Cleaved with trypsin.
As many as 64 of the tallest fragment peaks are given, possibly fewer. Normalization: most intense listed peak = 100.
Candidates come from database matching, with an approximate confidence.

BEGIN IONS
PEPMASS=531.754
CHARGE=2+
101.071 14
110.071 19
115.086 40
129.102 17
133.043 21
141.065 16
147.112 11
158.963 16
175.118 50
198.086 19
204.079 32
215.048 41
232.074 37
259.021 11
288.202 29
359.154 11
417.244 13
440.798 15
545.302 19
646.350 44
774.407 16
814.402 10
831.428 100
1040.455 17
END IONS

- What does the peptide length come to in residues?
  9 amino acid residues.

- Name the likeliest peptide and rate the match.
  1) AC[Carbamidomethyl]GQTQEIR 0.99

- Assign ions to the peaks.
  [(101.071, "Imm-Q"), (133.043, "Imm-C(cam)"), (175.118, "y1"), (204.079, "a2"), (232.074, "b2"), (288.202, "y2"), (359.154, "int TQE"), (417.244, "y3"), (545.302, "y4"), (646.350, "y5"), (774.407, "y6"), (814.402, "y7-NH3"), (831.428, "y7")]

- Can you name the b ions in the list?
  b2.

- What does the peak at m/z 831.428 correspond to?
  The ion at m/z 831.428 is y7, corresponding to the last 7 residues (GQTQEIR), charge 1+.